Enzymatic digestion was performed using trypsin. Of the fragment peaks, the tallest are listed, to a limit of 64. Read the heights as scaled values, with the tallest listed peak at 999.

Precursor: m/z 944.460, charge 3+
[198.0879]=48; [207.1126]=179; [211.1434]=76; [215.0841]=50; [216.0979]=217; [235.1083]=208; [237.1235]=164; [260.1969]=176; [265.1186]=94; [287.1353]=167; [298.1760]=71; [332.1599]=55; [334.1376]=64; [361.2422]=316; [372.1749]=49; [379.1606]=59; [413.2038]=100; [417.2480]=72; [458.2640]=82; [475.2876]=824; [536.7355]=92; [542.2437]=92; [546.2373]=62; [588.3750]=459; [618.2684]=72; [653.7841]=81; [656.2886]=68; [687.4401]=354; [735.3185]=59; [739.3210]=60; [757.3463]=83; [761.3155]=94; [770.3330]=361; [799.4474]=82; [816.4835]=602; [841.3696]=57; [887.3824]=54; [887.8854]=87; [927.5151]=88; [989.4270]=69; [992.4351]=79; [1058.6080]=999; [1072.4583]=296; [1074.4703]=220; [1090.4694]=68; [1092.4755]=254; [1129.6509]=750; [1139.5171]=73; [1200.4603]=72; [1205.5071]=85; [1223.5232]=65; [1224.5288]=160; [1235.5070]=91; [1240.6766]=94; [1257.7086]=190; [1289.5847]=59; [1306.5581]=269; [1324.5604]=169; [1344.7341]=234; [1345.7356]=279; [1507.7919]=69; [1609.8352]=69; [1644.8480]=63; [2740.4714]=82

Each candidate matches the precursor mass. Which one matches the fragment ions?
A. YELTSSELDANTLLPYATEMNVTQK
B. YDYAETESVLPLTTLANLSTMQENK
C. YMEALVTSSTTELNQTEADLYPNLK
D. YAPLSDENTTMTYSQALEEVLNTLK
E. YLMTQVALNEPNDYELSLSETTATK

Option D. Matched b and y ion counts: 3 for A, 0 for B, 1 for C, 16 for D and 0 for E.

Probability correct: 99%
Assignments:
  1058.6080 y9+
  475.2876 y4+
  1129.6509 y10+
  816.4835 y7+
  588.3750 y5+
  687.4401 y6+
  361.2422 y3+
  1345.7356 y12+ iso1
  1306.5581 b12-H2O+
  1092.4755 b10+
  1344.7341 y12+
  1074.4703 b10-H2O+
  216.0979 int. NT
  235.1083 b2+
  1257.7086 y11+
  207.1126 a2+
  260.1969 y2+
  1324.5604 b12+
  287.1353 int. SQA
  237.1235 int. TY-CO
  413.2038 int. PLSD
  1240.6766 y11-NH3+
  265.1186 int. TY
  542.2437 int. PLSDE
  927.5151 y8-H2O+
  1205.5071 b11-H2O+
  799.4474 y7-NH3+
  458.2640 y4-NH3+
  211.1434 int. PL
  298.1760 int. PLS
  1507.7919 y13+
  656.2886 int. PLSDEN
  1223.5232 b11+
  379.1606 int. YSQ
  332.1599 b3+
  372.1749 int. LEE
  198.0879 int. NT-H2O